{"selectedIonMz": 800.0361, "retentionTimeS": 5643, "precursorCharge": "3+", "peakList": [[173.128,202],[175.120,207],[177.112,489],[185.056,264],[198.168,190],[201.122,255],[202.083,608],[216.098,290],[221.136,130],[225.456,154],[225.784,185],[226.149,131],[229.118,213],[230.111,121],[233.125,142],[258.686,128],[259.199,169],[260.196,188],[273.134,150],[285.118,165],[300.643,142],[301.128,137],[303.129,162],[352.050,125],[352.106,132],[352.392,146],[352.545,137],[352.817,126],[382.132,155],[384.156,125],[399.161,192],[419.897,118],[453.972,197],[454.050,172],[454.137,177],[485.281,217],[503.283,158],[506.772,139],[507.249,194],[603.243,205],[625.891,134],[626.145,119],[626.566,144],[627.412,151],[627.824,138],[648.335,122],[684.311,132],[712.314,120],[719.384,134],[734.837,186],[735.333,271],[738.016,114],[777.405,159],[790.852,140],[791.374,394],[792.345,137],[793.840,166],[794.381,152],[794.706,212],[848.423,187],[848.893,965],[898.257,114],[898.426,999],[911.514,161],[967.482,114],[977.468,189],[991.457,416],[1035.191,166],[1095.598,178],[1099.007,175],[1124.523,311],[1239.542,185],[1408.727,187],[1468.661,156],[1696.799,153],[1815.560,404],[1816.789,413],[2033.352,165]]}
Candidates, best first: {"SNTNWVDITQDFEEACRELK": "confident, 99%"}
Chemical formula: C102H156N28O37S
Precursor mass error: -1.8 ppm
Explained intensity: 40%
Bonds covered: 13 of 19
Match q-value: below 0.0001
Protein: N-alpha-acetyltransferase 35, NatC auxiliary subunit (NAA35, Q5VZE5)
Position in protein: 25-44
Organism: Homo sapiens
Measured neutral mass: 2397.086 Da
Peak assignments: 185.056 = b2-NH3; 202.083 = b2; 260.196 = y2; 285.118 = b3-H2O; 303.129 = b3; 399.161 = b4-H2O; 603.243 = b5; 684.311 = y11^2; 719.384 = y6; 734.837 = y12^2; 735.333 = y12^2+i; 791.374 = y13^2; 848.423 = y7; 848.893 = y14^2; 898.426 = y15^2; 977.468 = y8; 991.457 = y16^2; 1099.007 = y18^2; 1124.523 = y9; 1468.661 = y12; 1696.799 = y14

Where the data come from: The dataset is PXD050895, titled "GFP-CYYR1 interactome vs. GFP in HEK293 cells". Organism: Homo sapiens. GFP-Trap pull-down from transfected HEK293 lysates, on-bead trypsin/LysC digestion, C18 StageTip desalting; nanoLC (50 cm C18, 91 min gradient) on Q Exactive HF-X, data-dependent top-20 HCD, label-free quantification. Digestion of the proteins employed trypsin. Setup: Q Exactive HF-X, HCD.